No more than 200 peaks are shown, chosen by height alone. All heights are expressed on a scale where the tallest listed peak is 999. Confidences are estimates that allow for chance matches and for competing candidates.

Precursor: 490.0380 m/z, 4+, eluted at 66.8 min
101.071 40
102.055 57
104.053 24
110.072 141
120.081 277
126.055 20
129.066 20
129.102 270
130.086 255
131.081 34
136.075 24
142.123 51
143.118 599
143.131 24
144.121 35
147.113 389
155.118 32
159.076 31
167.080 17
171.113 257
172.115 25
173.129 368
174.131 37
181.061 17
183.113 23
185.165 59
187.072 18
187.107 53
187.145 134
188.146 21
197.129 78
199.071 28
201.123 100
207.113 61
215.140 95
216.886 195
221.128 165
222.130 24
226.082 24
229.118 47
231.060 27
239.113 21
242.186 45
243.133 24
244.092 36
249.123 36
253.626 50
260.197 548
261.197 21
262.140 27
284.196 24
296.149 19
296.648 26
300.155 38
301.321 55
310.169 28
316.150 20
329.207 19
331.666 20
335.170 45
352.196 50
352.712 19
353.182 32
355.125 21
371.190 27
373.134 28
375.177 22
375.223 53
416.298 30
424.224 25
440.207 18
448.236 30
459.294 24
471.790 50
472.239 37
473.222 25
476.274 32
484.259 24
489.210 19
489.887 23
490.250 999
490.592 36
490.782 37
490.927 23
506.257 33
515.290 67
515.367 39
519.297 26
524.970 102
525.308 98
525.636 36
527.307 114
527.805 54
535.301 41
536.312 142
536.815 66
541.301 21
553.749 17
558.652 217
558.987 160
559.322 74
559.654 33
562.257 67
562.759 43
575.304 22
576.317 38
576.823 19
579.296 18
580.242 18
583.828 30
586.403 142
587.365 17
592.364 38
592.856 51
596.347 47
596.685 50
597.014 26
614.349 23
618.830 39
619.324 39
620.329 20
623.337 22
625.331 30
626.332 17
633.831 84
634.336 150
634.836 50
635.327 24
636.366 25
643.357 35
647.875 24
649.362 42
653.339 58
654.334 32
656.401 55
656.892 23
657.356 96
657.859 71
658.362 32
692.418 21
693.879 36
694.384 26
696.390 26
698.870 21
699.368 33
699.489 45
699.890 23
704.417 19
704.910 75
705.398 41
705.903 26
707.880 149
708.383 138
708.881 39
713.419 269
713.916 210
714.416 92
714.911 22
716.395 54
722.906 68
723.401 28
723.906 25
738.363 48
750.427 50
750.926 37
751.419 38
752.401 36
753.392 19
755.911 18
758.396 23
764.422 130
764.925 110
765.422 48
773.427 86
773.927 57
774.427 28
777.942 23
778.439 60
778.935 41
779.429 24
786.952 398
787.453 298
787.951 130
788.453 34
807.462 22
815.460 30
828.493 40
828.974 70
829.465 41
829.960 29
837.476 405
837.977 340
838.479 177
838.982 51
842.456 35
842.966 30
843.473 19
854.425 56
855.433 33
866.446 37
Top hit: AVITFNQGLRGGRVVELK
Probability: 0.90
PTMs: none
Share of listed intensity explained: 49%
Backbone bonds with an ion: 8 of 17
Protein's organism: Mus musculus
Measured neutral mass: 1956.123 Da
Stretches of unproven order: A1-V2, G8-E16
Labelled peaks:
101.071: Imm-Q
102.055: Imm-E
120.081: Imm-F
129.102: y1-18
130.086: y1-17
143.118: a2
144.121: a2 13C
147.113: y1
171.113: b2
172.115: b2 13C
187.145: IT-28 internal
188.146: IT-28 internal 13C
197.129: IT-18 internal
201.123: VE-28 internal
215.140: IT internal
221.128: TF-28 internal
222.130: TF-28 internal 13C
229.118: VE internal
242.186: y2-18
243.133: EL internal
249.123: TF internal
260.197: y2
261.197: y2 13C
284.196: b3
524.970: y14(3+)
525.308: y14(3+) 13C
558.652: y15(3+)
558.987: y15(3+) 13C
559.322: y15(3+) 13C2
559.654: y15(3+) 13C3
592.364: y11(2+)
596.347: y16(3+)
596.685: y16(3+) 13C
597.014: y16(3+) 13C2
656.401: y12(2+)
704.417: y13-18(2+)
704.910: y13-17(2+)
713.419: y13(2+)
713.916: y13(2+) 13C
714.416: y13(2+) 13C2
777.942: y14-18(2+)
778.439: y14-17(2+)
778.935: y14-17(2+) 13C
786.952: y14(2+)
787.453: y14(2+) 13C
787.951: y14(2+) 13C2
788.453: y14(2+) 13C3
837.476: y15(2+)
837.977: y15(2+) 13C
838.479: y15(2+) 13C2
838.982: y15(2+) 13C3

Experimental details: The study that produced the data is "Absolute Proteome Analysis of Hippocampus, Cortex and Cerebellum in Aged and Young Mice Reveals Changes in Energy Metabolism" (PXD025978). The material is from Mus musculus. The sample: strain: C57BL/10J; extract: SDS lysate, MED FASP LysC and trypsin digest. Protease for the digest: trypsin. Acquired on Q Exactive HF with HCD.